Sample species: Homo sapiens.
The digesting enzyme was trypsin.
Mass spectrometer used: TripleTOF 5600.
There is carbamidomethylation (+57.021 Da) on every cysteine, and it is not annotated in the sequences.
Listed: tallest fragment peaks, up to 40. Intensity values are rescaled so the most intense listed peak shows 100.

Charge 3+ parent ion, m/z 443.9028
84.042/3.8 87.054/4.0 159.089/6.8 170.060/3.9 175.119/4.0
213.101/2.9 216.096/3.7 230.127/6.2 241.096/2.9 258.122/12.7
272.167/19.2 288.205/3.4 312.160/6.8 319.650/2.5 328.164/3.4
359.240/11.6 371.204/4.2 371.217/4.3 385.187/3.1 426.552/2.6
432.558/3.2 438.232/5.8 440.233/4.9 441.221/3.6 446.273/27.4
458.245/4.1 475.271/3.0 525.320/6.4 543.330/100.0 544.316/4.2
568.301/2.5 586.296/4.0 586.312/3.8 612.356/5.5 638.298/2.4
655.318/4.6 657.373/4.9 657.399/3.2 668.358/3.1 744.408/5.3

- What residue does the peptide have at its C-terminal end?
  Arginine, symbol R.

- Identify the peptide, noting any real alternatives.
  WALSQSNPSALR
Reliability: 0.99

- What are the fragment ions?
  175.119 [y1], 288.205 [y2], 359.240 [y3], 446.273 [y4], 543.330 [y5], 272.167 [y5++], 657.373 [y6], 744.408 [y7], 258.122 [b2], 371.204 [b3], 458.245 [b4], 586.296 [b5], 525.320 [y5-H2O], 440.233 [b4-H2O], 655.318 [b6-H2O], 230.127 [a2], 438.232 [p-NH3+++], 87.054 [immonium N], 159.089 [immonium W]

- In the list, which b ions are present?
  b2, b3, b4 and b5.

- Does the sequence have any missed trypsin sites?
  Missed cleavages: none.

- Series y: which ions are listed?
  y1, y2, y3, y4, y5, y6 and y7.